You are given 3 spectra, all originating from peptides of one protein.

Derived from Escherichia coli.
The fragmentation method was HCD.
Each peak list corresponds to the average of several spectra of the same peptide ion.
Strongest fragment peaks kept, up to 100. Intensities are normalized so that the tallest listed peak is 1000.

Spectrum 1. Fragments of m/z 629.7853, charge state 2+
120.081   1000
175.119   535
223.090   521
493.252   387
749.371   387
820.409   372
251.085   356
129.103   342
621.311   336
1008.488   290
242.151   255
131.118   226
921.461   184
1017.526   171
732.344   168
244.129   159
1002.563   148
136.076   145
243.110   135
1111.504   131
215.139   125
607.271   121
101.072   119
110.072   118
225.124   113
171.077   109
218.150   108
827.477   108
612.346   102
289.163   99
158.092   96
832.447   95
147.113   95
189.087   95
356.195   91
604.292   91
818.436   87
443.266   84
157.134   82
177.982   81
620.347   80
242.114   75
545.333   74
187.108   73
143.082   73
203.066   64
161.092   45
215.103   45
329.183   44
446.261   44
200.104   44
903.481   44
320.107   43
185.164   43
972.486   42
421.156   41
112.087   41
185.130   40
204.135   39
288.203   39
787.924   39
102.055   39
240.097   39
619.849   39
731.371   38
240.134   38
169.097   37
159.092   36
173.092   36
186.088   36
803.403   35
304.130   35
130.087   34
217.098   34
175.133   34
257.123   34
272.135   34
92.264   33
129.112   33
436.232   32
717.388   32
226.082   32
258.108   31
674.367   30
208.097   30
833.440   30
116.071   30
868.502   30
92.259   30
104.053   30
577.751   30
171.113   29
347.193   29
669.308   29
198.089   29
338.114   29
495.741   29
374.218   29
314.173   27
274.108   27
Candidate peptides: {"FCSTAQQGFNR": "very high"}
Ion assignments:
m/z 101.072: imm(Q)
m/z 112.087: imm(R-NH3)
m/z 120.081: imm(F)
m/z 129.112: imm(R)
m/z 158.092: y(1)-NH3
m/z 161.092: int. ST-CO
m/z 171.077: int. ST-H2O
m/z 173.092: int. TA
m/z 175.119: y(1)
m/z 186.088: int. QG
m/z 189.087: int. ST
m/z 200.104: int. AQ
m/z 223.090: a(2)
m/z 251.085: b(2)
m/z 257.123: int. QQ
m/z 272.135: y(2)-NH3
m/z 289.163: y(2)
m/z 320.107: b(3)-H2O
m/z 338.114: b(3)
m/z 421.156: b(4)-H2O
m/z 436.232: y(3)
m/z 493.252: y(4)
m/z 495.741: y(9)-H2O++
m/z 604.292: y(5)-NH3
m/z 621.311: y(5)
m/z 732.344: y(6)-NH3
m/z 749.371: y(6)
m/z 820.409: y(7)
m/z 921.461: y(8)
m/z 1008.488: y(9)
m/z 1111.504: y(10)

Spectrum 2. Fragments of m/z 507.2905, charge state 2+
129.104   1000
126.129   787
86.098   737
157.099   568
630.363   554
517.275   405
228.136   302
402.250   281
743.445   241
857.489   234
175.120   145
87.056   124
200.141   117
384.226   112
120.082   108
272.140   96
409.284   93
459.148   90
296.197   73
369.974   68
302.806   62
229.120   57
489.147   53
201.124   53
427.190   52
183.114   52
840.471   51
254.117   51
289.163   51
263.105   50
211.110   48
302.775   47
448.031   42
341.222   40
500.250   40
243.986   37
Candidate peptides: {"(carb)-INLLDLNR": "very high"}
Ion assignments:
m/z 86.098: imm(L/I)
m/z 87.056: imm(N)
m/z 129.104: a(1)
m/z 157.099: b(1)
m/z 175.120: y(1)
m/z 200.141: int. NL-CO
m/z 201.124: int. LD-CO
m/z 228.136: int. NL
m/z 229.120: int. LD
m/z 254.117: b(2)-NH3
m/z 272.140: y(2)-NH3
m/z 289.163: y(2)
m/z 341.222: int. NLL
m/z 384.226: b(3)
m/z 402.250: y(3)
m/z 500.250: y(4)-NH3
m/z 517.275: y(4)
m/z 630.363: y(5)
m/z 743.445: y(6)
m/z 857.489: y(7)

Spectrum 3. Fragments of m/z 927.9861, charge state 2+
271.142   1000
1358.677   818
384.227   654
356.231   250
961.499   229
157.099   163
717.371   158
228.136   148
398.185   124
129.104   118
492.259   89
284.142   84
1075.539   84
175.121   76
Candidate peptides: {"(carb)-INLIPWNPFPGAPYGR": "very high"}
Ion assignments:
m/z 129.104: a(1)
m/z 157.099: b(1)
m/z 175.121: y(1)
m/z 228.136: int. NL
m/z 271.142: b(2)
m/z 284.142: int. PW
m/z 356.231: a(3)
m/z 384.227: b(3)
m/z 398.185: int. PWN
m/z 492.259: y(4)
m/z 717.371: y(7)
m/z 961.499: y(9)
m/z 1075.539: y(10)
m/z 1358.677: y(12)

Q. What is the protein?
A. Dual-specificity RNA methyltransferase RlmN (rlmN, P36979).

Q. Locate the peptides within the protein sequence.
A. INLLDLNR (18-25), FCSTAQQGFNR (131-141), INLIPWNPFPGAPYGR (306-321).

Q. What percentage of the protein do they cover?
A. Covered residues: 35/384 (9%).